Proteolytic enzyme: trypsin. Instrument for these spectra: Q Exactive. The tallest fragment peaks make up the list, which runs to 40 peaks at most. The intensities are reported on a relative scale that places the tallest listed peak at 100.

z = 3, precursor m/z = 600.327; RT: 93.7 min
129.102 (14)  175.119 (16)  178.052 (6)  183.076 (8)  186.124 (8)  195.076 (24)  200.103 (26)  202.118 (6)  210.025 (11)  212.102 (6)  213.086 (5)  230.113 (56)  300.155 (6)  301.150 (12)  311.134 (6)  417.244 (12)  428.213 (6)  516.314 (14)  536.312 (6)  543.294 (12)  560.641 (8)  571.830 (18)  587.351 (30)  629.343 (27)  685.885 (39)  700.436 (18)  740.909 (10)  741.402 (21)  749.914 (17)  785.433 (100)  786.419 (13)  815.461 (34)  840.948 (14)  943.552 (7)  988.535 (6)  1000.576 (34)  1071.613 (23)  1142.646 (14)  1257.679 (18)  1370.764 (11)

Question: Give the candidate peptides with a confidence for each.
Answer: TQAQLDAAGKDIAVLER 0.99

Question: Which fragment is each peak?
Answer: y1+ 175.119 | y3+ 417.244 | y4+ 516.314 | y5+ 587.351 | y6+ 700.436 | y7+ 815.461 | y8+ 943.552 | y9+ 1000.576 | y10+ 1071.613 | y10++ 536.312 | y11+ 1142.646 | y11++ 571.830 | y12+ 1257.679 | y12++ 629.343 | y13+ 1370.764 | y13++ 685.885 | y14++ 749.914 | y15++ 785.433 | b2+ 230.113 | b3+ 301.150 | y14-H2O++ 740.909 | y14-NH3++ 741.402 | y16-NH3++ 840.948 | b2-H2O+ 212.102 | b2-NH3+ 213.086 | a2+ 202.118 | int GK 186.124 | int QA 200.103 | int LDA 300.155 | int AQLD 428.213

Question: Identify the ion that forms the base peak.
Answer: The peak at m/z 785.433 is the ion y15++, which here means the last 15 residues (AQLDAAGKDIAVLER), charge 2+.